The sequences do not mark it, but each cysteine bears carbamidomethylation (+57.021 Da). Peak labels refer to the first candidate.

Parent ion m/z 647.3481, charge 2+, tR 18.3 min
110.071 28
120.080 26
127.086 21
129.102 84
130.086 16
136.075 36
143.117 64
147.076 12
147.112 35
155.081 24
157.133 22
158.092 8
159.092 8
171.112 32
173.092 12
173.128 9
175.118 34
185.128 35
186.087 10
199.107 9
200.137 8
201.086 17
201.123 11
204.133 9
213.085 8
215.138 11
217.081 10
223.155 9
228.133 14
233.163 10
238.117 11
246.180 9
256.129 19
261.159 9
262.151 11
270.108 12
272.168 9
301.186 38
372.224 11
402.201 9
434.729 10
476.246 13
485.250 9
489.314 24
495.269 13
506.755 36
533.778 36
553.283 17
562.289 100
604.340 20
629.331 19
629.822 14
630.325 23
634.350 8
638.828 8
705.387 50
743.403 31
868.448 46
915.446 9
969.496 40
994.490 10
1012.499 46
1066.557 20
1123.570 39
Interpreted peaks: 175.118 y1+, 262.151 y2+, 489.314 y4+, 604.340 y5+, 705.387 y6+, 868.448 y7+, 434.729 y7++, 969.496 y8+, 485.250 y8++, 1066.557 y9+, 533.778 y9++, 1123.570 y10+, 562.289 y10++, 171.112 b2+, 228.133 b3+, 158.092 y1-NH3+, 476.246 y8-H2O++, 553.283 y10-H2O++, 915.446 b9-H2O+, 143.117 a2+, 200.137 a3+, 638.828 parent-NH3++, 127.086 internal GP-CO, 155.081 internal GP, 199.107 internal PT, 217.081 internal TD, 238.117 internal GPT-H2O, 256.129 internal GPT, 136.075 Imm-Y
Best match: GIGPTYTDKVSR, very likely
PTMs: none
Error: +7.1 ppm
Share of listed intensity explained: 53%
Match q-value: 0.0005
Neutral mass: 1292.682 Da
Stretches of unproven order: G1-I2, K9-V10

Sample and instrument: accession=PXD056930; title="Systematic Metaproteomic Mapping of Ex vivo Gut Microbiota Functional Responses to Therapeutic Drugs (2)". Recorded for this sample: organism: human gut metagenome; material: feces (ex vivo cultured gut microbiota). Proteolytic enzyme: trypsin. Acquisition: HCD on Orbitrap Exploris 480.